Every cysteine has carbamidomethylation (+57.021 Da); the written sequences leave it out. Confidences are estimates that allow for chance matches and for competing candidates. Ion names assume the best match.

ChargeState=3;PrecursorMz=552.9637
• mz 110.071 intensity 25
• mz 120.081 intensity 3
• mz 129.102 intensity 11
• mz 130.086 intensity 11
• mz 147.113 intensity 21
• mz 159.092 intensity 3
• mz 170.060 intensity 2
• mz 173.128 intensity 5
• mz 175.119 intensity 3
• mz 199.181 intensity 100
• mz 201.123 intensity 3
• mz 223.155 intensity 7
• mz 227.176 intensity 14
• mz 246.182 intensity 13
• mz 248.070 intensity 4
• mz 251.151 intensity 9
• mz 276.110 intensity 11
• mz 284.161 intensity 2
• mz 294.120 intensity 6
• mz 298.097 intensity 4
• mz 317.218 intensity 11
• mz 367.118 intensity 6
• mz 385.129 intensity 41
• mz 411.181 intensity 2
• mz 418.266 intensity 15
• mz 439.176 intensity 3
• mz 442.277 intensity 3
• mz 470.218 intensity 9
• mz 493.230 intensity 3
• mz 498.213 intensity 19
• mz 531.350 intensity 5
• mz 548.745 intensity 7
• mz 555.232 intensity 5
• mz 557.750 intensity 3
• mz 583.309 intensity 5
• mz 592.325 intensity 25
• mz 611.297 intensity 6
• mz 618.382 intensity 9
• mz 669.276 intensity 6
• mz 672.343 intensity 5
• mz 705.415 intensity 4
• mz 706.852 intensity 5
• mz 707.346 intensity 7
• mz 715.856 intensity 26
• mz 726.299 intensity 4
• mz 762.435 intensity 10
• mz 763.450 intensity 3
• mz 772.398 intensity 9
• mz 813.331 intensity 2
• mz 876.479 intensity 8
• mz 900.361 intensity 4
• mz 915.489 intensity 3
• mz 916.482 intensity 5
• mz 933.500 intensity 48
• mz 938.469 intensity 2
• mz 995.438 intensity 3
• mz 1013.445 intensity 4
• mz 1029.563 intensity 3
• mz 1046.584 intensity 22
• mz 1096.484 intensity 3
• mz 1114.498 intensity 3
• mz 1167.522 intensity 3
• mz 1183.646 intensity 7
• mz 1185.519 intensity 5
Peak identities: 199.18 [a2], 933.50 [y10], 385.13 [internal SCH], 715.86 [y14^2], 110.07 [imm. H], 592.33 [y12^2], 1046.58 [y11], 147.11 [y1], 498.21 [internal ISCH], 418.27 [y4], 227.18 [b2], 246.18 [y2], 129.10 [y1-H2O], 130.09 [y1-NH3], 317.22 [y3], 762.44 [y8], 251.15 [internal HL], 618.38 [y6], 772.40 [y15^2], 876.48 [y9], 707.35 [y14-NH3^2], 223.16 [internal HL-CO], 1183.65 [y12], 611.30 [b5], 367.12 [internal SCH-H2O], 916.48 [y10-NH3], 672.34 [y13^2], 531.35 [y5], 706.85 [y14-H2O^2], 298.10 [internal CH], 705.42 [y7], 248.07 [internal SC], 915.49 [y10-H2O], 1029.56 [y11-NH3], 201.12 [y4-NH3^2], 411.18 [internal CHL]
Rank 1: LISCHLGNGSSLTAVK
P(correct): 0.99
Modifications: only the fixed ones; Theoretical neutral mass: 1655.8665 Da; Error: +1.7 ppm; Share of listed intensity explained: 82%; Bonds covered: 15 of 15; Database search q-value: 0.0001; Protein's organism: Dehalobacter restrictus; Order not shown by the fragments: none

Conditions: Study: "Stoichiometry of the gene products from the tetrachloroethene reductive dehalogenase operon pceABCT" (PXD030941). The sample originates from Dehalobacter restrictus. Proteolytic enzyme: trypsin. The fragmentation method was HCD, and the measurements were made on Orbitrap Exploris 480.